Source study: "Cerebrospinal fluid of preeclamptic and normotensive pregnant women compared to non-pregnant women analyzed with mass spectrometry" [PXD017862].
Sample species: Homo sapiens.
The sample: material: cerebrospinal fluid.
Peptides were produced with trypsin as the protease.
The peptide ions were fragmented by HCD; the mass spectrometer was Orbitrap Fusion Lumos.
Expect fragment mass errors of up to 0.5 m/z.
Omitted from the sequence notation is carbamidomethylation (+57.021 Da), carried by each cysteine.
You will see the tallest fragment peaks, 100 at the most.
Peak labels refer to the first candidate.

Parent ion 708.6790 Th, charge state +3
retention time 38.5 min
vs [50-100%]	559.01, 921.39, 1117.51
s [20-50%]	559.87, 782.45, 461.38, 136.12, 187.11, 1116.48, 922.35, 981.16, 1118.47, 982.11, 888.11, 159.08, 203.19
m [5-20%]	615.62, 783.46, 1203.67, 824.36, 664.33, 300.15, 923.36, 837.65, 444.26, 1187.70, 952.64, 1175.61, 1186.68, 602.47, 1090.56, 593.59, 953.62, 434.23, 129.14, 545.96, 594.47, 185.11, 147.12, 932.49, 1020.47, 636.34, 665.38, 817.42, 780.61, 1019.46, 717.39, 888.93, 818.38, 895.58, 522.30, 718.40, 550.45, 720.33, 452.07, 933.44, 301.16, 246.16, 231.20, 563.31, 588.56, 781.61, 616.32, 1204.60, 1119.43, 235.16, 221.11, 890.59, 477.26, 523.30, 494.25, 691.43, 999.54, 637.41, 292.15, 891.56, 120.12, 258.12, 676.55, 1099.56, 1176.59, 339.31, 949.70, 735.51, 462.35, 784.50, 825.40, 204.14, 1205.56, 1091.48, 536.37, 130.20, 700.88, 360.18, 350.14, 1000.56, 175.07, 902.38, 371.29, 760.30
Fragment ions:
* 559.01 = y14+++
* 921.39 = y8+
* 461.38 = y8++
* 136.12 = Y immonium
* 922.35 = y8+ M+1
* 981.16 = y17++
* 888.11 = y15++
* 1203.67 = b10+
* 824.36 = y7+
* 664.33 = y6+
* 837.65 = y14++
* 952.64 = y16++
* 602.47 = b10++
* 1090.56 = b9+
* 434.23 = y4+
* 545.96 = b9++
* 817.42 = b7+
* 720.33 = b6+
* 563.31 = y5+
* 1204.60 = b10+ M+1
* 221.11 = b2+
* 258.12 = y2-H2O+
* 825.40 = y7+ M+1
* 1091.48 = b9+ M+1
* 360.18 = y3-NH3+
* 350.14 = b3+
* 175.07 = y1+
Interpretation: YGQ(deam)TIRPICLPCTEGTTR, 99%
PTMs: deamidation on Q3
Molecular formula: C89H146N26O30S2
Error: +0.6 ppm
Backbone bonds with an ion: 13 of 17
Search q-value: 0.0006
Protein: Complement factor B (CFB, P00751)
Protein's organism: Homo sapiens
Neutral mass: 2123.015 Da